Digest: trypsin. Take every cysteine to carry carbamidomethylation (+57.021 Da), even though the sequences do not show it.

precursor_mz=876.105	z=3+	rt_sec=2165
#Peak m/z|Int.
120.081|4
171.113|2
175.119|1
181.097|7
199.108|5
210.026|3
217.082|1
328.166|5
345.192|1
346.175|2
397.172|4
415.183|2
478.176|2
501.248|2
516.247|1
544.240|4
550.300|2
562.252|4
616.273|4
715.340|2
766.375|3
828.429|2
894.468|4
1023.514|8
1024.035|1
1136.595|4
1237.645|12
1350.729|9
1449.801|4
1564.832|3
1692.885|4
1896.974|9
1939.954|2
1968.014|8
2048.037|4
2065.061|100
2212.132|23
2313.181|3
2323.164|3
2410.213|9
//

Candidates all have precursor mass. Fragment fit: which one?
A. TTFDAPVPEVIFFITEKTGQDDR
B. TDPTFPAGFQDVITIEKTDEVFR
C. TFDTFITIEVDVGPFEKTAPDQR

Best fit: B
Count the b and y ions that match: 1 for A, 20 for B and 2 for C.

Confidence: 99%
Fragment matches: imm F (120.081) | int. PT-28 (171.113) | y1 (175.119) | int. PT-18 (181.097) | int. PT (199.108) | b2 (217.082) | int. PTF-18 (328.166) | int. PTF (346.175) | b4-18 (397.172) | b4 (415.183) | int. PAGFQ (501.248) | b5-18 (544.240) | y4 (550.300) | b5 (562.252) | int. PAGFQD (616.273) | y6 (766.375) | y7 (894.468) | y8 (1023.514) | y18-18^2 (1024.035) | y9 (1136.595) | y10 (1237.645) | y11 (1350.729) | y12 (1449.801) | y13 (1564.832) | y14 (1692.885) | y16 (1896.974) | y17 (1968.014) | y18-17 (2048.037) | y18 (2065.061) | y19 (2212.132) | y20 (2313.181) | y21 (2410.213)